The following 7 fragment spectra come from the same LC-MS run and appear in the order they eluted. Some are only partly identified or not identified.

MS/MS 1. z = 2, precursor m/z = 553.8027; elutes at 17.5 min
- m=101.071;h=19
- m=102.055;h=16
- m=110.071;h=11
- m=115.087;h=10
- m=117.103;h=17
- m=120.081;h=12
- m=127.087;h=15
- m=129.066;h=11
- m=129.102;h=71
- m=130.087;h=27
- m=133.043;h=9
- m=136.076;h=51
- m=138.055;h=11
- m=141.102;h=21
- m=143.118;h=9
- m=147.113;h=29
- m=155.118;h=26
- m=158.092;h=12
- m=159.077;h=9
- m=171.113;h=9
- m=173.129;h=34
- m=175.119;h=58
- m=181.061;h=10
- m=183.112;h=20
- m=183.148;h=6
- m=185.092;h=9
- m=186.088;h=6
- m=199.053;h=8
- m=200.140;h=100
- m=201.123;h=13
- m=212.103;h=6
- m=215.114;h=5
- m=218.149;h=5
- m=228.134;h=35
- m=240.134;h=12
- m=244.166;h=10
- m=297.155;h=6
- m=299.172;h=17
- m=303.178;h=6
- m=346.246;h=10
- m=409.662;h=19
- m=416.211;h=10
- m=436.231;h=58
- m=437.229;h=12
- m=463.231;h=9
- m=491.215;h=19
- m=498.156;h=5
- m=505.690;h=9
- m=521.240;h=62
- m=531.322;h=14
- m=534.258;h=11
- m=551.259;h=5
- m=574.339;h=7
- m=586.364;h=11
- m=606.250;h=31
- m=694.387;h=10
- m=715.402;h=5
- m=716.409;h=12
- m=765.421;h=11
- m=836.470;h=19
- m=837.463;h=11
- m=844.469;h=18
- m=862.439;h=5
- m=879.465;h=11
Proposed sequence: none found
Neutral mass: 1105.591 Da

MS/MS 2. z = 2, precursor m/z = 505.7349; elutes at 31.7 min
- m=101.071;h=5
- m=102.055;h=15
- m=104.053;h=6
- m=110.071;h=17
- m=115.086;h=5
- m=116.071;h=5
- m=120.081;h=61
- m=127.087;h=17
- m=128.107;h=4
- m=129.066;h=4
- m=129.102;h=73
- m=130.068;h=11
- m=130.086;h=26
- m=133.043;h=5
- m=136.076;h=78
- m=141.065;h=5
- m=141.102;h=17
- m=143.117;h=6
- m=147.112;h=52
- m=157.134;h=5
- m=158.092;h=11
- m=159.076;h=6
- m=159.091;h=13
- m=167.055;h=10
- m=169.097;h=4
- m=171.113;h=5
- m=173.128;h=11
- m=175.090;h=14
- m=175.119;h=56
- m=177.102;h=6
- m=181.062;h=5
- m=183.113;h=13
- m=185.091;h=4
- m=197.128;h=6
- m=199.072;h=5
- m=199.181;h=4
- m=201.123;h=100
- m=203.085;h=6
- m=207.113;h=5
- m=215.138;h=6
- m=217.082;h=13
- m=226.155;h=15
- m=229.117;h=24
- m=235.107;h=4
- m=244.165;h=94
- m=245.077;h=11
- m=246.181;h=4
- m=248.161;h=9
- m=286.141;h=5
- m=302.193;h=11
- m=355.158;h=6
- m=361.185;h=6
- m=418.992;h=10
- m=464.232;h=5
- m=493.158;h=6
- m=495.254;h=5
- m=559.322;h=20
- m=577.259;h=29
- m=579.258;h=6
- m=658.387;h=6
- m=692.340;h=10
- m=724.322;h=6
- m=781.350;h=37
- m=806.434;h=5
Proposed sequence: DLGFSEADR with an M+1 precursor
P(correct): 0.98
Formula: C42H64N12O17
Intensity explained: 33%
Cleavages seen: 5 of 8
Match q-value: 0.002
Taxon: Phaeodactylum tricornutum
Neutral mass: 1009.455 Da (M+1 peak)
Peak identities: 175.119 y1+ +R | 361.185 y3+ +AD | 577.259 y5+ +SE | 724.322 y6+ +F | 781.350 y7+ +G | 229.117 b2+ +DL | 286.141 b3+ +G | 158.092 y1-NH3+ | 201.123 a2+ | 102.055 imm(E) | 120.081 imm(F)

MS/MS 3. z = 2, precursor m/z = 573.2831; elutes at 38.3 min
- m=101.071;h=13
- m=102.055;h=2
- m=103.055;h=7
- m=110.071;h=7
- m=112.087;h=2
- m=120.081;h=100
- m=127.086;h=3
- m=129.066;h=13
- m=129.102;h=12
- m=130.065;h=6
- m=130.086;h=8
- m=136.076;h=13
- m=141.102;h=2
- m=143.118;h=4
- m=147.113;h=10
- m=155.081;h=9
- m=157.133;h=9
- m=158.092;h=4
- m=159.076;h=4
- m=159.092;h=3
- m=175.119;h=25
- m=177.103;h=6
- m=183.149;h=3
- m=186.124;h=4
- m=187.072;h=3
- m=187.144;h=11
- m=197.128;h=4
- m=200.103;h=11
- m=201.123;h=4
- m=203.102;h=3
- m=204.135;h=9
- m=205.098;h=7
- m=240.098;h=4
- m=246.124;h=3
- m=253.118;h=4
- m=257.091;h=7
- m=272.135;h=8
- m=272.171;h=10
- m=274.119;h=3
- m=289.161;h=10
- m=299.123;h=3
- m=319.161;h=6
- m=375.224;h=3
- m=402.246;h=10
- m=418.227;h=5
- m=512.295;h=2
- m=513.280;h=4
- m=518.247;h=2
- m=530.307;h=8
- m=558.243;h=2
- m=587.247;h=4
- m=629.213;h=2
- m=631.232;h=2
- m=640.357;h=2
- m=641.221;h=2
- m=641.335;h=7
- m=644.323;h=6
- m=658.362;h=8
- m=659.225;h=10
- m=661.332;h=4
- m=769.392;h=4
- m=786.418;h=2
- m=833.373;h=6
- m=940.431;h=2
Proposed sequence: GAALGN[Deamidated]GWVDGK
P(correct): 0.98
Formula: C50H76N14O17
Precursor mass error: +0.3 ppm
Intensity explained: 22%
Cleavages seen: 8 of 11
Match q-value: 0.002
Taxon: Phaeodactylum tricornutum
Neutral mass: 1144.552 Da
Peak identities: 147.113 y1+ +K | 204.135 y2+ +G | 319.161 y3+ +D | 418.227 y4+ +V | 661.332 y6+ +GW | 833.373 y8+ +GN[Deamidated] | 129.066 b2+ +GA | 200.103 b3+ +A | 129.102 y1-H2O+ | 130.086 y1-NH3+ | 186.124 y2-H2O+ | 101.071 a2+ | 159.092 imm(W)

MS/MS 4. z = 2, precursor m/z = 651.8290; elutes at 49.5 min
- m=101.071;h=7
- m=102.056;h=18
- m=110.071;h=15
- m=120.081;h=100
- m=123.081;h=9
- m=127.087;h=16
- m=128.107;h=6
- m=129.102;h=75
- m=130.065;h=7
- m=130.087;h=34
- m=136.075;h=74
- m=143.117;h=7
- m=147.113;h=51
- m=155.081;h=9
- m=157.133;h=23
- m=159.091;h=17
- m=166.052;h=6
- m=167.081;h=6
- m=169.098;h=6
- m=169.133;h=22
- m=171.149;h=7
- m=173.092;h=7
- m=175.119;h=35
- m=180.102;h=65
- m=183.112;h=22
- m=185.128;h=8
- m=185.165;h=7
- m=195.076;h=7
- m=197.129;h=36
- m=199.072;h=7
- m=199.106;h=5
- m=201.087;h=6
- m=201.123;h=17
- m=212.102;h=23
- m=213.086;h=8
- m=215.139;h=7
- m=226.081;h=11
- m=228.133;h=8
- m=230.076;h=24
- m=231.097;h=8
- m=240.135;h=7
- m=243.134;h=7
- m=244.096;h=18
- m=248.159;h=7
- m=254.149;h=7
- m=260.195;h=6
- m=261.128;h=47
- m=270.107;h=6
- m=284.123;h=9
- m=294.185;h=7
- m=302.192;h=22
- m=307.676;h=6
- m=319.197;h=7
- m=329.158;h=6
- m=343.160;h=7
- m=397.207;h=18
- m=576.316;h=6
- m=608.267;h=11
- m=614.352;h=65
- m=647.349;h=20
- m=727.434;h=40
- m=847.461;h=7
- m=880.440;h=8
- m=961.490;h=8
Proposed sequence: ENPNSLAAWATK with an M+1 precursor
P(correct): 0.99
Formula: C57H88N16O19
Intensity explained: 23%
Cleavages seen: 7 of 11
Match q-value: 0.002
Taxon: Phaeodactylum tricornutum
Neutral mass: 1301.643 Da (M+1 peak)
Peak identities: 147.113 y1+ +K | 248.159 y2+ +T | 319.197 y3+ +A | 576.316 y5+ +AW | 647.349 y6+ +A | 847.461 y8+ +SL | 244.096 b2+ +EN | 129.102 y1-H2O+ | 130.087 y1-NH3+ | 226.081 b2-H2O+ | 102.056 a1+ | 159.091 imm(W)

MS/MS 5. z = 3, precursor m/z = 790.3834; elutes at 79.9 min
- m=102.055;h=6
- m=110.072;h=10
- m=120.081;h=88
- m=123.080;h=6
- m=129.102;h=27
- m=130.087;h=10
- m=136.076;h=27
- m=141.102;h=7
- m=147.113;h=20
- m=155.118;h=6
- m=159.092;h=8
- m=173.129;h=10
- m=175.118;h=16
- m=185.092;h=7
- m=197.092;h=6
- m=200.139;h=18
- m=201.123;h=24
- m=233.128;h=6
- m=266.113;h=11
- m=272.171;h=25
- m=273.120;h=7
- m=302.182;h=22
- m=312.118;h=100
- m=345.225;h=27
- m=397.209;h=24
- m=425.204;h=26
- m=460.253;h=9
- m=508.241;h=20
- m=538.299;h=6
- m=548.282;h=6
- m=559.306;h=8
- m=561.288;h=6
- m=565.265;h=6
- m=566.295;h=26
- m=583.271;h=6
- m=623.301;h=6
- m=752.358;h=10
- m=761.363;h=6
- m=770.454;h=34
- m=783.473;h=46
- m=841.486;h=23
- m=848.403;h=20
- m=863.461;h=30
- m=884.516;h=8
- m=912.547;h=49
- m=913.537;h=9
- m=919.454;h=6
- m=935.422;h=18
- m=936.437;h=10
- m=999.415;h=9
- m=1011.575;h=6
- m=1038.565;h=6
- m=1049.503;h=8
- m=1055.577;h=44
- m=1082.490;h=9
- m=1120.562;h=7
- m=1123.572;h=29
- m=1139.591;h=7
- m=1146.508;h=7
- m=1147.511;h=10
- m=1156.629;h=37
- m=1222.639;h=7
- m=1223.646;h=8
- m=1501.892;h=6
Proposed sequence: SLEVHPSLPYVFSSSDDM[Oxidation]TIK with an M+1 precursor
P(correct): 0.90
Formula: C105H162N24O36S
Intensity explained: 36%
Cleavages seen: 8 of 20
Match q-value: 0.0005
Taxon: Phaeodactylum tricornutum
Neutral mass: 2368.128 Da (M+1 peak)
Peak identities: 147.113 y1+ +K | 623.301 y5+ | 999.415 y9+ | 1146.508 y10+ +F | 201.123 b2+ +SL | 566.295 b5+ +EVH | 863.461 b8+ +PSL | 1123.572 b10+ +PY | 1222.639 b11+ +V | 129.102 y1-H2O+ | 130.087 y1-NH3+ | 559.306 y5-CH4SO+ | 761.363 y7-CH4SO+ | 848.403 y8-CH4SO+ | 548.282 b5-H2O+ | 173.129 a2+ | 538.299 a5+ | 102.055 imm(E) | 110.072 imm(H) | 120.081 imm(F) | 136.076 imm(Y) | 1147.511 y10+ iso1 | 1223.646 b11+ iso1

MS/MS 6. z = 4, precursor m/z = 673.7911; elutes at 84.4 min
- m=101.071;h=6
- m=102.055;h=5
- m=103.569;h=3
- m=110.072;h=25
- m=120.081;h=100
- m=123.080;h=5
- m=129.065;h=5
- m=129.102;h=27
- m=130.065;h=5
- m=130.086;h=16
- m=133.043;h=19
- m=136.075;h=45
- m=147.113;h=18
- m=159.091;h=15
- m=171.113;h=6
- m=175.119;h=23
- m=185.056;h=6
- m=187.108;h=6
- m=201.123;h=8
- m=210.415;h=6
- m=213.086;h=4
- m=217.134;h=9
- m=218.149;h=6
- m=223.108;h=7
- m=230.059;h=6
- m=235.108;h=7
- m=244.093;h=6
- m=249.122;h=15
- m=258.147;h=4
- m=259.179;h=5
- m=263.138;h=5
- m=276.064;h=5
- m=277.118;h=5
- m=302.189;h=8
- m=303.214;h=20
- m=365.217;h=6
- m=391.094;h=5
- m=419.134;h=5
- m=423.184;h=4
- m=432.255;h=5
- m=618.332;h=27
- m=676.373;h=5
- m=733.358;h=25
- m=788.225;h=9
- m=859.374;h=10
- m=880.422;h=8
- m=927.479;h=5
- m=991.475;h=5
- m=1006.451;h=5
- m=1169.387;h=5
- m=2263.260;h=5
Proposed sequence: C[Carbamidomethyl]DDDVDFTHSLYVDQFDWEKR with an M+2 precursor
P(correct): 0.85
Formula: C118H164N30O41S
Intensity explained: 63%
Cleavages seen: 8 of 20
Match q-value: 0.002
Taxon: Phaeodactylum tricornutum
Neutral mass: 2691.135 Da (M+2 peak)
Peak identities: 175.119 y1+ +R | 303.214 y2+ +K | 432.255 y3+ +E | 618.332 y4+ +W | 733.358 y5+ +D | 880.422 y6+ +F | 276.064 b2+ +C[Carbamidomethyl]D | 391.094 b3+ +D | 991.475 y7-NH3+ | 133.043 a1+ | 201.123 internal SL | 244.093 internal DQ | 249.122 internal FT | 258.147 internal EK | 263.138 internal YV | 101.071 imm(Q) | 102.055 imm(E) | 110.072 imm(H) | 120.081 imm(F) | 136.075 imm(Y) | 159.091 imm(W)

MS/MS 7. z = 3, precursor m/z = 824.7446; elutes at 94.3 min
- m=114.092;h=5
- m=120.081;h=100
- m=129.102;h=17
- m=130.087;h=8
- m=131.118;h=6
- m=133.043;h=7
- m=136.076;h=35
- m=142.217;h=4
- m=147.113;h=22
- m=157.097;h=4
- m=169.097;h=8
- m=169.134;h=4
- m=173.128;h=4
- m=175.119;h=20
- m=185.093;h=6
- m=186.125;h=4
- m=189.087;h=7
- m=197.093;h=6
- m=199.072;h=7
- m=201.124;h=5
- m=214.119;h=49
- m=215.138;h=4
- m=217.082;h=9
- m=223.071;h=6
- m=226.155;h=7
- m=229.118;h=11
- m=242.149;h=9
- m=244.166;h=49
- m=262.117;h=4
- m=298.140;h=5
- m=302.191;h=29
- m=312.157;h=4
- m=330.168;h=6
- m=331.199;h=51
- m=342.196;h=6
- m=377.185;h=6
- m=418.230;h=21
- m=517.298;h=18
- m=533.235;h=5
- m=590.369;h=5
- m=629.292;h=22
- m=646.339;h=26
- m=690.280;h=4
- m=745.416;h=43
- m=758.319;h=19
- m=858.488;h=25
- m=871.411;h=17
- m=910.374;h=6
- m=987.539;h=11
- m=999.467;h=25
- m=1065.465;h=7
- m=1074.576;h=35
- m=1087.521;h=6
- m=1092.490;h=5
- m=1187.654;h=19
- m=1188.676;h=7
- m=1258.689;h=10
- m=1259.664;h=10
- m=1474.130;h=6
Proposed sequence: VNYSGTNTNNFALSELVEVSSPK with an M+2 precursor
P(correct): 0.99
Formula: C107H168N28O39
Intensity explained: 72%
Cleavages seen: 15 of 22
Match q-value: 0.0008
Taxon: Phaeodactylum tricornutum
Neutral mass: 2471.212 Da (M+2 peak)
Peak identities: 147.113 y1+ +K | 244.166 y2+ +P | 331.199 y3+ +S | 418.230 y4+ +S | 517.298 y5+ +V | 646.339 y6+ +E | 745.416 y7+ +V | 858.488 y8+ +L | 987.539 y9+ +E | 1074.576 y10+ +S | 1187.654 y11+ +L | 1258.689 y12+ +A | 214.119 b2+ +VN | 377.185 b3+ +Y | 1065.465 b10+ | 129.102 y1-H2O+ | 130.087 y1-NH3+ | 226.155 y2-H2O+ | 157.097 y3-H2O++ | 197.093 b2-NH3+ | 186.125 a2+ | 173.128 internal LS-CO | 185.093 internal SP | 189.087 internal SE-CO | 199.072 internal SE-H2O | 201.124 internal LS | 217.082 internal SE | 229.118 internal VE | 262.117 internal NF | 312.157 internal LSE-H2O | 330.168 internal LSE | 120.081 imm(F) | 136.076 imm(Y)

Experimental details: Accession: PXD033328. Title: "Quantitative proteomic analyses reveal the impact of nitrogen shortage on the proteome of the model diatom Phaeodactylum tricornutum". Material from Phaeodactylum tricornutum was analysed. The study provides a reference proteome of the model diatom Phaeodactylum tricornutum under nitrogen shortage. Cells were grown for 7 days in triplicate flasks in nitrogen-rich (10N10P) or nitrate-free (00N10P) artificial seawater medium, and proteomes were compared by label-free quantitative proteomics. 20 µg protein stacked in NuPAGE gel, in-gel trypsin digestion, tip-based strong cation exchange into 4 fractions, C18 desalting; nanoLC (Reprosil C18, 140 min gradient) on Q Exactive HF, data-dependent MS/MS. The sample: strain: Pt1 CCMP2561; material: cells; time: 7 days. Cleaved with trypsin. Acquisition: HCD on Q Exactive HF.